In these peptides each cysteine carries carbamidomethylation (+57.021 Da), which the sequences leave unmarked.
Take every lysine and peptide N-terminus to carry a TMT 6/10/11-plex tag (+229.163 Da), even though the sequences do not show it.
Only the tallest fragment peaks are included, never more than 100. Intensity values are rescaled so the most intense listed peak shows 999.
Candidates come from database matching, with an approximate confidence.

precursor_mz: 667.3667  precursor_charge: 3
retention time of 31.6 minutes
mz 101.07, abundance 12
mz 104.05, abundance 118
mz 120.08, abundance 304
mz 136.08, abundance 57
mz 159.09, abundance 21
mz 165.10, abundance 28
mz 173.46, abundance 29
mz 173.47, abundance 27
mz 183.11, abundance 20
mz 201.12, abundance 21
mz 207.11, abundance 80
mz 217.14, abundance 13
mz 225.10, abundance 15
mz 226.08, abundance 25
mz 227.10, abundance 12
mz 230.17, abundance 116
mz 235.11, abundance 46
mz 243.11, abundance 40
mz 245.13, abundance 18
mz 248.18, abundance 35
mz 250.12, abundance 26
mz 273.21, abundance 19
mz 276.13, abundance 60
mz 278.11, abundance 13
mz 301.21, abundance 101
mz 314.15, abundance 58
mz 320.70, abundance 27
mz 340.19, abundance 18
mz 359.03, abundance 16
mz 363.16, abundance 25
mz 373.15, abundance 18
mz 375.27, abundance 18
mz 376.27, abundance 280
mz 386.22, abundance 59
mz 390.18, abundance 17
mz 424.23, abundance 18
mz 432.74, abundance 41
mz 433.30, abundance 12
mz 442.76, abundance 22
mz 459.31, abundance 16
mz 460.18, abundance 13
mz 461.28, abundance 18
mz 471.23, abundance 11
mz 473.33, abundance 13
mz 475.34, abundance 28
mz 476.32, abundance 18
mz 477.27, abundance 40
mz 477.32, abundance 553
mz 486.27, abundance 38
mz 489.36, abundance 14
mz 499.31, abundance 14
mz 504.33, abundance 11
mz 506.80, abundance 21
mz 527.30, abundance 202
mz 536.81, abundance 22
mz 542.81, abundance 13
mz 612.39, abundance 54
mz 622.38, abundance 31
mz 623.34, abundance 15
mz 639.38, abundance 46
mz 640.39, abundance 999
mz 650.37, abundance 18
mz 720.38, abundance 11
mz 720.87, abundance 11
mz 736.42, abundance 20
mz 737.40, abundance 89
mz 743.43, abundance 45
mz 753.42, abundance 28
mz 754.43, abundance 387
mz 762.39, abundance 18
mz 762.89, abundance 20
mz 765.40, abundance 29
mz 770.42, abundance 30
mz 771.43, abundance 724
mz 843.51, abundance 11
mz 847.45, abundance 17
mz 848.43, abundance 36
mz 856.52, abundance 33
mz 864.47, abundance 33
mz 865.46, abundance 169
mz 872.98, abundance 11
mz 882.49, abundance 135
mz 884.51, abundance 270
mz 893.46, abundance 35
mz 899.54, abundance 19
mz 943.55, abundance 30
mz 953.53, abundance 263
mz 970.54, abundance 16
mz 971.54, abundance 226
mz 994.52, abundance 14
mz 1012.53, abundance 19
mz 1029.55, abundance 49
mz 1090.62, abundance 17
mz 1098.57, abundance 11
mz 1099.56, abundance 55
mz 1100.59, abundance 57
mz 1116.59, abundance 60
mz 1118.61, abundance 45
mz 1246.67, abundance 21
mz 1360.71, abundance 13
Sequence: APEIMLSFQNYTK
Estimated probability: 0.99
Lower-ranked matches: none
Theoretical neutral mass: 1999.0854 Da | Mass error: -3.6 ppm | Matched intensity: 86% | Cleavages seen: 11 of 12 | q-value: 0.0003 | Measured neutral mass: 1999.078 Da | Stretches of unproven order: P2-E3
Assigned peaks: 101.07 is imm. Q, 104.05 is imm. M, 120.08 is imm. F, 136.08 is imm. Y, 183.11 is internal-LS-H2O, 201.12 is internal-LS, 207.11 is internal-SF-CO, 217.14 is internal-IM-CO, 227.10 is internal-PE, 230.17 is whole tag, 235.11 is internal-SF, 243.11 is internal-QN, 245.13 is internal-IM, 250.12 is internal-NY-CO, 273.21 is a1, 276.13 is internal-FQ, 278.11 is internal-NY, 301.21 is b1, 320.70 is y3²⁺, 340.19 is internal-PEI, 363.16 is internal-SFQ, 376.27 is y1, 390.18 is internal-FQN, 432.74 is y5-H2O²⁺, 459.31 is y2-H2O, 471.23 is internal-PEIM, 477.32 is y2, 499.31 is a3, 527.30 is b3, 612.39 is a4, 622.38 is b4-H2O, 640.39 is b4, 736.42 is y4-H2O, 737.40 is y10²⁺, 743.43 is a5, 753.42 is b5-H2O, 754.43 is y4, 771.43 is b5, 856.52 is a6, 864.47 is y5-H2O, 865.46 is y5-NH3, 882.49 is y5, 884.51 is b6, 943.55 is a7, 953.53 is b7-H2O, 971.54 is b7, 1012.53 is y6-NH3, 1029.55 is y6, 1090.62 is a8, 1098.57 is y7-H2O, 1099.56 is y7-NH3, 1100.59 is b8-H2O, 1116.59 is y7, 1118.61 is b8, 1246.67 is b9, 1360.71 is b10

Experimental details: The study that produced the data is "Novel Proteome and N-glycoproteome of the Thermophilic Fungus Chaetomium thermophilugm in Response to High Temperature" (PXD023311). The sample under study is from Thermochaetoides thermophila. Sample conditions: strain: CGMCC 3.17990; material: mycelium; medium: CCM medium; time: 3 days growth; temperature: 30, 50 and 55 °C mixed in one TMT set; fraction: 1. Digestion: trypsin. The instrument in this experiment was Q Exactive Plus; ions were fragmented by HCD.